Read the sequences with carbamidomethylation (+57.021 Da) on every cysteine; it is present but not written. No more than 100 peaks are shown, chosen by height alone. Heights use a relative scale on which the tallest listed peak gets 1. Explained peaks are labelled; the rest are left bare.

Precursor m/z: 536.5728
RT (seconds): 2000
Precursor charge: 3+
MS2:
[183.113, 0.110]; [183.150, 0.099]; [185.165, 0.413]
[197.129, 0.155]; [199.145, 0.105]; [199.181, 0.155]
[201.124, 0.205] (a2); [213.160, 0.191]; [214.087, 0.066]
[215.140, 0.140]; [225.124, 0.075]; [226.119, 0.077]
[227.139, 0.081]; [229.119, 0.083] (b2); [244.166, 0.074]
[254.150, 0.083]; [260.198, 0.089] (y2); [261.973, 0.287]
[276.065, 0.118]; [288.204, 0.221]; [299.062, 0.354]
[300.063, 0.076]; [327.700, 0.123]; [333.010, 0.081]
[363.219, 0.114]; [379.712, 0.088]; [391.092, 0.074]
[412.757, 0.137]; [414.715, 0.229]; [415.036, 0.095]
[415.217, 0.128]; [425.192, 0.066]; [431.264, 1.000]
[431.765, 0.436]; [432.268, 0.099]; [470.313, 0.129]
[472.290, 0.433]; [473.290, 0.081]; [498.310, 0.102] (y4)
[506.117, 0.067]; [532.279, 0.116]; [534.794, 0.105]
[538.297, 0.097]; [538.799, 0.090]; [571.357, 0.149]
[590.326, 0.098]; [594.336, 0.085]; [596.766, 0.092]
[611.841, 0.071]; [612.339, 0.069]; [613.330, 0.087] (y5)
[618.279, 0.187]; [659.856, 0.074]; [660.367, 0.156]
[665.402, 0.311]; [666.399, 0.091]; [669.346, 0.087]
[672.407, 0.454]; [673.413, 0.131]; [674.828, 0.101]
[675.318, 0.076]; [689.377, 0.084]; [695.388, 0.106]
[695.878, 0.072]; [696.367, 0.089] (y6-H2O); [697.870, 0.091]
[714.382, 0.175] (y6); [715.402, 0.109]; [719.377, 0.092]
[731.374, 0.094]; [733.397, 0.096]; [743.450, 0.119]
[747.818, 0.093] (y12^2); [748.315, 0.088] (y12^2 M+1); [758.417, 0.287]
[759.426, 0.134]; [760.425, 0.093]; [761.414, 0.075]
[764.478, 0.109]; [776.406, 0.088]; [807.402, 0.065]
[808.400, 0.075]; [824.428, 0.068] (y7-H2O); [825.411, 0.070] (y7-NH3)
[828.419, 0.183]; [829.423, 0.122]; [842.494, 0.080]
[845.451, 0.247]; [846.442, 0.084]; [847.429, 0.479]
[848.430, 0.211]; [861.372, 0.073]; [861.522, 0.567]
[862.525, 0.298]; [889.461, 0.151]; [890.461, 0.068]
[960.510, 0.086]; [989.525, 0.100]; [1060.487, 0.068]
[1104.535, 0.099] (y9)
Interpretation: LDDCDFQTN(deam)HTLK (confidence 0.90)
Mods: deamidation on N9
Elemental formula: C67H102N18O26S
Mass error: +2.0 ppm
Bonds covered: 7 of 12
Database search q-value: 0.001
Protein match: Cystatin-F (CST7, O76096)
Taxon: Homo sapiens
Measured neutral mass: 1606.697 Da
Stretches of unproven order: D3-C4, D5-Q7, H10-T11, L12-K13

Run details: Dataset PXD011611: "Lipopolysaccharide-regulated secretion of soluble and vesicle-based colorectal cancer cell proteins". The sample originates from Homo sapiens. Conditions of this sample: health: colorectal cancer. Digestion protease: trypsin. MS2 spectra: HCD, acquired on Q Exactive.